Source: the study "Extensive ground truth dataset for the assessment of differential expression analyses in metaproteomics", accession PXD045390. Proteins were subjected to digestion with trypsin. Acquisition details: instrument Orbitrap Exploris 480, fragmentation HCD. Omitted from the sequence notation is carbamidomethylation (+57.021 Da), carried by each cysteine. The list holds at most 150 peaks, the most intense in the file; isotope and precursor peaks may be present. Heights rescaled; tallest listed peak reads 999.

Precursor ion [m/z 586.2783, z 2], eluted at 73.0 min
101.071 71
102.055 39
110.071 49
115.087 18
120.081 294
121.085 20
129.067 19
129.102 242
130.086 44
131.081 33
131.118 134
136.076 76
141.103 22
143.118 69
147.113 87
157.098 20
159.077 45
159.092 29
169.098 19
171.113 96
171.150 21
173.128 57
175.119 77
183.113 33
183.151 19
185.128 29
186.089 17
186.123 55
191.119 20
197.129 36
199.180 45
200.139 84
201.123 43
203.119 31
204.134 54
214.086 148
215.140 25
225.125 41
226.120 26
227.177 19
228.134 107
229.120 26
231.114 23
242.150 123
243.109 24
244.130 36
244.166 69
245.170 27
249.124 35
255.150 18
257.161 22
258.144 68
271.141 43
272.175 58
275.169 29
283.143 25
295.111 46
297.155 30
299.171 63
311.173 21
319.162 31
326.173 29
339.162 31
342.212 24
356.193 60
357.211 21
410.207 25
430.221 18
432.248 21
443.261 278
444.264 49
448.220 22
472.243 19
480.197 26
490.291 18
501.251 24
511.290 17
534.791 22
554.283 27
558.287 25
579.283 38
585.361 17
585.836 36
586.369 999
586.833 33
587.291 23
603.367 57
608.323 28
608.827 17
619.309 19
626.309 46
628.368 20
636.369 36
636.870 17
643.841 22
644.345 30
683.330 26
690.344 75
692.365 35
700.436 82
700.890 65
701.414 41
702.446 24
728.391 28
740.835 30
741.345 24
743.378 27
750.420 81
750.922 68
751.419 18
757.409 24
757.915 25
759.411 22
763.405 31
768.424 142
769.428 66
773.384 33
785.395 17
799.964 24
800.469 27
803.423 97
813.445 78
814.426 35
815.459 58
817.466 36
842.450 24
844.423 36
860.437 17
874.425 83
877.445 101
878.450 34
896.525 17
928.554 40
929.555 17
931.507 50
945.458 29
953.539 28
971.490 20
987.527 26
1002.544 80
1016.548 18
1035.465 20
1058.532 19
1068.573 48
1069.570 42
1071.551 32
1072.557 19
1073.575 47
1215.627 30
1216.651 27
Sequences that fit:
1) FM(+15.99)NAIM(+15.99)LDGK - probable, 90%
Mods: oxidation on M2 and oxidation on M6
Calculated mass: 1170.5413 Da
Precursor mass error: +0.6 ppm
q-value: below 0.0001
Assigned peaks:
120.081 F immonium
121.085 F immonium 13C
129.102 y1-18
130.086 y1-17
147.113 y1
186.123 y2-18
204.134 y2
231.114 b2-64
295.111 b2
319.162 y3
430.221 y8-18^2+
432.248 y4
579.283 y5
628.368 y6-64
692.365 y6
763.405 y7
813.445 y8-64
877.445 y8
878.450 y8 13C
Looks chimeric with: IQNLAFDGKPIDPAQK, 3+, precursor 585.65. Ions: b2 242.150, y2 275.169, b3 356.193, y4 443.261, y5 558.287, y7 768.424, y8 896.525, y9 953.539, b9 987.527, y10 1068.573